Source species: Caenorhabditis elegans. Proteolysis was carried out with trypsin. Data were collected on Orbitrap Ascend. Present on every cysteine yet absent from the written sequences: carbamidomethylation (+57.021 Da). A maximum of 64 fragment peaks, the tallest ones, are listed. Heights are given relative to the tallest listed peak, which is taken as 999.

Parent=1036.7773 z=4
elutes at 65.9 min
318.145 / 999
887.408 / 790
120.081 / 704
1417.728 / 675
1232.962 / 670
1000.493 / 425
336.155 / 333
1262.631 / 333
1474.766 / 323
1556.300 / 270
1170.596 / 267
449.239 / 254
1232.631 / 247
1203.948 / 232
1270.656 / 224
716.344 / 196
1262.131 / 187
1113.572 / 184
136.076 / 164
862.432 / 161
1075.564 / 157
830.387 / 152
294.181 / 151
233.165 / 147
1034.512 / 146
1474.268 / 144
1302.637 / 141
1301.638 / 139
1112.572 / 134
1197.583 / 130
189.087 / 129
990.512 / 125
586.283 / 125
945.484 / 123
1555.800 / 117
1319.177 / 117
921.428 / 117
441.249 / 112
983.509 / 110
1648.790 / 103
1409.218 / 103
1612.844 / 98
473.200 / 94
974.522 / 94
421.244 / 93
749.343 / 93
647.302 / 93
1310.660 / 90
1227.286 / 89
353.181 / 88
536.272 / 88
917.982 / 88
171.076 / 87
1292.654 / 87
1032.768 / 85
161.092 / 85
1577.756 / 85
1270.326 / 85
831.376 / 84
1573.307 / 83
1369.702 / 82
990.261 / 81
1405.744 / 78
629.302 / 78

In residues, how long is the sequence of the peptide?
Residue count: 37.

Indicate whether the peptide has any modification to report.
No modification to report.

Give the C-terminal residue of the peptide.
Residue: lysine (K).

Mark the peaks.
y2 (294.181); y3 (441.249); y6 (716.344); y7 (830.387); y8 (887.408); y9 (1000.493); y10 (1113.572); y11 (1170.596); y12 (1301.638); y14 (1577.756); y15 (1648.790); y23++ (1262.131); y26++ (1417.728); y26+++ (945.484); y27++ (1474.268); y28++ (1555.800); y33+++ (1232.631); y34+++ (1270.326); b2 (189.087); b3 (336.155); b4 (449.239); b5 (536.272); b8 (921.428); b9 (1034.512); b10 (1197.583); b11 (1310.660); y26-NH3++ (1409.218); b2-H2O (171.076); b3-H2O (318.145); b6-H2O (647.302); b11-H2O (1292.654); a2 (161.092); a4 (421.244); internal SEQQ (473.200); immonium F (120.081); immonium Y (136.076); y33+++ M+1 (1232.962); y23++ M+1 (1262.631); y34+++ M+1 (1270.656); y12 M+1 (1302.637); y27++ M+1 (1474.766); y28++ M+1 (1556.300)

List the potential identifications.
STFLSEQQLYLPTLGIENKPHVAFEMGLLGNSGMFFK [almost certain]

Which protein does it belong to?
Condensin complex subunit dpy-26 (dpy-26, G5EGE9), residues 819 to 855.

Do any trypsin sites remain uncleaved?
No missed sites.